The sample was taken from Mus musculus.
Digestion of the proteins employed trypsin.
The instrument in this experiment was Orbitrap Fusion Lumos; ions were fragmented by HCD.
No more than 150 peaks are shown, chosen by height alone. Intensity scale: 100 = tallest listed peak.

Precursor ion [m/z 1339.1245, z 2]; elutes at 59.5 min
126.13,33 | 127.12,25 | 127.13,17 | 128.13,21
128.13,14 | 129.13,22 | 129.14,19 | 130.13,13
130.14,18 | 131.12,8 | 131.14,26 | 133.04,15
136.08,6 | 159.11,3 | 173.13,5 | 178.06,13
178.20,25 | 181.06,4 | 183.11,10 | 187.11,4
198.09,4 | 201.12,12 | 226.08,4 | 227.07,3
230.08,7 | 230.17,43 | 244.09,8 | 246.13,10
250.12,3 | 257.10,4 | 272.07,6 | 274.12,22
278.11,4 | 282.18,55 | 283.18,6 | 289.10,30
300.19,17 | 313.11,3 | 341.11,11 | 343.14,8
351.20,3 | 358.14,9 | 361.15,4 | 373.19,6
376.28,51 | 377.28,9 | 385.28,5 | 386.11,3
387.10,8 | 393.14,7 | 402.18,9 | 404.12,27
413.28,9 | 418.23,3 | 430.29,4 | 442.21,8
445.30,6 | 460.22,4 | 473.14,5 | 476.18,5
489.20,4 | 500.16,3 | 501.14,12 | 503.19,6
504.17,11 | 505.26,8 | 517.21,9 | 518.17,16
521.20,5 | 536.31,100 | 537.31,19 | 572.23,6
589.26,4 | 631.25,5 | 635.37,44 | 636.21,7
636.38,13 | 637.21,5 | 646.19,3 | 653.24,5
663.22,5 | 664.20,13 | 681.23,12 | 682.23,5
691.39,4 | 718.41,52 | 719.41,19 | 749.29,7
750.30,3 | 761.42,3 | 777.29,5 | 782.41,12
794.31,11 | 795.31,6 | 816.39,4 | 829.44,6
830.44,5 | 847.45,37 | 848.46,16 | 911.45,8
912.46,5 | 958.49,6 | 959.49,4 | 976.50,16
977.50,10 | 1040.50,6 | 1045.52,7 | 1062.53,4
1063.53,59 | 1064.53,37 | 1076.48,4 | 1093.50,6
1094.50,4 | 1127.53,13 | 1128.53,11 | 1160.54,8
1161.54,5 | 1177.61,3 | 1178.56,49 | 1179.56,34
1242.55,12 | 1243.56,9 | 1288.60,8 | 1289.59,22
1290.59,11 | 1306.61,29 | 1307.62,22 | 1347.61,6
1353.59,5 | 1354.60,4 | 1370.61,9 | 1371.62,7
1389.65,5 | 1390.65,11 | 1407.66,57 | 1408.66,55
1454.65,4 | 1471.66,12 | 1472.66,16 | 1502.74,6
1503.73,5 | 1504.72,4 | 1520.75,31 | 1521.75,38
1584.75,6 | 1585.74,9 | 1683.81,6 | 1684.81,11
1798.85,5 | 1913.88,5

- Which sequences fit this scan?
  LSVLC(cam)QDNYLTQDSEEM(ox)VC(cam)K(tmt) - firm, 99%

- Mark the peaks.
  376.28  y1 +K(tmt)
536.31  y2 +C(cam)
635.37  y3 +V
782.41  y4 +M(ox)
911.45  y5 +E
1040.50  y6 +E
1127.53  y7 +S
1242.55  y8 +D
1370.61  y9 +Q
1471.66  y10 +T
1584.75  y11 +L
201.12  b2 +LS
300.19  b3 +V
413.28  b4 +L
816.39  b7 +C(cam)QD
1093.50  b9 +NY
718.41  y4-CH4SO
847.45  y5-CH4SO
976.50  y6-CH4SO
1063.53  y7-CH4SO
1178.56  y8-CH4SO
1306.61  y9-CH4SO
1353.59  y9-NH3
1407.66  y10-CH4SO
1520.75  y11-CH4SO
1683.81  y12-CH4SO
183.11  b2-H2O
282.18  b3-H2O
1076.48  b9-NH3
173.13  a2
385.28  a4
358.14  internal QDN
373.19  internal VLC(cam)
393.14  internal DNY
402.18  internal LC(cam)Q
404.12  internal C(cam)QD
460.22  internal SVLC(cam)
517.21  internal LC(cam)QD
518.17  internal C(cam)QDN
521.20  internal QDNY
133.04  imm(C(cam))
136.08  imm(Y)
230.17  intact tag
126.13  reporter
127.12  reporter
127.13  reporter
128.13  reporter
128.13  reporter
129.13  reporter
129.14  reporter
130.13  reporter
130.14  reporter
131.14  reporter
283.18  b3-H2O isotope
377.28  y1 isotope
537.31  y2 isotope
636.38  y3 isotope
719.41  y4-CH4SO isotope
848.46  y5-CH4SO isotope
912.46  y5 isotope
977.50  y6-CH4SO isotope
1064.53  y7-CH4SO isotope
1094.50  b9 isotope
1128.53  y7 isotope
1179.56  y8-CH4SO isotope
1243.56  y8 isotope
1307.62  y9-CH4SO isotope
1354.60  y9-NH3 isotope
1371.62  y9 isotope
1408.66  y10-CH4SO isotope
1472.66  y10 isotope
1521.75  y11-CH4SO isotope
1585.74  y11 isotope
1684.81  y12-CH4SO isotope

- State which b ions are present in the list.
  b2, b3, b4, b7 and b9.

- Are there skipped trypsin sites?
  It has none.